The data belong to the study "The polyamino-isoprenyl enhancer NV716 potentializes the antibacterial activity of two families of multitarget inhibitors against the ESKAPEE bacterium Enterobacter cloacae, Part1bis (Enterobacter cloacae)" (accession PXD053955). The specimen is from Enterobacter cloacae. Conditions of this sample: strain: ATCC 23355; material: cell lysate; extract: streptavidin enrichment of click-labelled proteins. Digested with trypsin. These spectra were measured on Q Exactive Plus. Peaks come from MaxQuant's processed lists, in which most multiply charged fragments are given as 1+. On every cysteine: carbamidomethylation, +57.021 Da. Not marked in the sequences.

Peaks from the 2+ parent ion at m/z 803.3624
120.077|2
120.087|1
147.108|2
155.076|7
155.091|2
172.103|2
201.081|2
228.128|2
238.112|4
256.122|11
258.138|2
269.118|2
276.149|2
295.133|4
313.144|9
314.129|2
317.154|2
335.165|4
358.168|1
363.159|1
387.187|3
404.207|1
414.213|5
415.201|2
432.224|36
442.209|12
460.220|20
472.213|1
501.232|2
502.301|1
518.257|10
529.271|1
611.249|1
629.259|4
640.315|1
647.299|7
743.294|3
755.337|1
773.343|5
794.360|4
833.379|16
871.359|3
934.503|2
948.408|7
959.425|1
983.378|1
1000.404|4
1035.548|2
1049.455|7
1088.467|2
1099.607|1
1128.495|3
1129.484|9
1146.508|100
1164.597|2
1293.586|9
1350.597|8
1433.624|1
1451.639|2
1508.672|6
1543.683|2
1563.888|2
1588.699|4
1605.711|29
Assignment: PGTGFPTDWENQEK, probability 99%
Modifications: none; Molecular formula: C71H100N18O25; Calculated monoisotopic mass: 1604.7107 Da; Cleavages seen: 10 of 13; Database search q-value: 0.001; Stretches of unproven order: N11-K14
Peak labels:
120.077|2 <?>
120.087|1 <?>
147.108|2 <?>
155.076|7 <?>
155.091|2 <?>
172.103|2 <?>
201.081|2 <?>
228.128|2 <?>
238.112|4 <?>
256.122|11 <?>
258.138|2 <?>
269.118|2 <?>
276.149|2 <?>
295.133|4 <?>
313.144|9 <?>
314.129|2 <?>
317.154|2 <?>
335.165|4 <?>
358.168|1 <?>
363.159|1 <?>
387.187|3 <y3-NH3>
404.207|1 <?>
414.213|5 <?>
415.201|2 <?>
432.224|36 <a5>
442.209|12 <b5-H2O>
460.220|20 <b5>
472.213|1 <?>
501.232|2 <y4-NH3>
502.301|1 <?>
518.257|10 <y4>
529.271|1 <?>
611.249|1 <?>
629.259|4 <int PTDWE>
640.315|1 <b7-H2O>
647.299|7 <y5>
743.294|3 <?>
755.337|1 <b8-H2O>
773.343|5 <b8>
794.360|4 <precursor-H2O++>
833.379|16 <y6>
871.359|3 <?>
934.503|2 <?>
948.408|7 <y7>
959.425|1 <b9>
983.378|1 <?>
1000.404|4 <?>
1035.548|2 <?>
1049.455|7 <y8>
1088.467|2 <b10>
1099.607|1 <?>
1128.495|3 <y9-H2O>
1129.484|9 <y9-NH3>
1146.508|100 <y9>
1164.597|2 <?>
1293.586|9 <y10>
1350.597|8 <y11>
1433.624|1 <y12-H2O>
1451.639|2 <y12>
1508.672|6 <y13>
1543.683|2 <?>
1563.888|2 <?>
1588.699|4 <?>
1605.711|29 <precursor>